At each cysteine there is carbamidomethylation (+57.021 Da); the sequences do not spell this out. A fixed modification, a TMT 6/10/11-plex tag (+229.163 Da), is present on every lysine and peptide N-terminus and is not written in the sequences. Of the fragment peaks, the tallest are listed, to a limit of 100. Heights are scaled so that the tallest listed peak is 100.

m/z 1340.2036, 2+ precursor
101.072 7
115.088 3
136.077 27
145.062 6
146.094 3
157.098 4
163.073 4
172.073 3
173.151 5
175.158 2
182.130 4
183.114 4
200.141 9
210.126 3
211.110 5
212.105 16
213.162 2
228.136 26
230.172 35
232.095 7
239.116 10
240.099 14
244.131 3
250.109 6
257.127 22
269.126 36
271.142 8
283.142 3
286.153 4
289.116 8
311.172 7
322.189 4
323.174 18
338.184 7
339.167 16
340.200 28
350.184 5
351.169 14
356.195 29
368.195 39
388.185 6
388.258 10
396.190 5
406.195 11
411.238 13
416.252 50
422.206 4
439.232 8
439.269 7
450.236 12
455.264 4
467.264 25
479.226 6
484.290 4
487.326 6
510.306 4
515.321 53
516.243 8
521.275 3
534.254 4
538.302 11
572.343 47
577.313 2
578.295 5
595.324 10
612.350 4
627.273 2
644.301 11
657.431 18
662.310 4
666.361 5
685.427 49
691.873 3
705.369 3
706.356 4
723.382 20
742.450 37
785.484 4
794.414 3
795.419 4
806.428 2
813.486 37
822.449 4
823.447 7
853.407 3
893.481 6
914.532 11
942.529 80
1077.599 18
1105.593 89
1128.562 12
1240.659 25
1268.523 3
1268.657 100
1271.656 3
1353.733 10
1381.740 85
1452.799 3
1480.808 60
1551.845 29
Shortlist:
1) WVGIGAEYYLVAPNGVVQQVGSGS (prob. 99%)
Modifications: only the fixed ones
Formula: C120[13C]4H188N29[15N]O36
Calculated mass: 2678.3907 Da
Mass error: +0.7 ppm
Explained intensity: 78%
Bond coverage: 16 of 23
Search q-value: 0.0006
Peak assignments: 1268.657 b9; 1105.593 b8; 1381.740 b10; 942.529 b7; 1480.808 b11; 515.321 b2; 416.252 b1; 685.427 b4; 572.343 b3; 368.195 internal PNGV; 813.486 b6; 742.450 b5; 269.126 internal PNG; 230.172 tag ion; 1551.845 b12; 356.195 internal VQQ; 136.077 imm. Y; 228.136 internal VQ; 467.264 internal PNGVV; 1240.659 a9; 257.127 internal QQ; 1077.599 a8; 657.431 a4; 212.105 internal PN; 1128.562 y12; 914.532 a7; 644.301 y7-H2O; 406.195 y5; 388.258 a1; 595.324 internal PNGVVQ; 200.141 internal VQ-CO; 271.142 internal NGV; 516.243 y6-H2O; 289.116 y4-H2O; 101.072 imm. Q; 232.095 y3-H2O; 487.326 a2; 388.185 y5-H2O; 145.062 y2-H2O; 455.264 internal VVQQ; 163.073 y2; 662.310 y7; 534.254 y6; 157.098 internal VG; 283.142 internal APN; 172.073 internal NG; 244.131 internal VGS; 213.162 internal LV

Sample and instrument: Sample source (organism): Cupriavidus necator H16. Sample conditions: strain: H16; material: cells. Digestion of the proteins employed trypsin. Run on Q Exactive. Processing: isotope clusters collapsed and converted to charge 1; other peaks left as measured.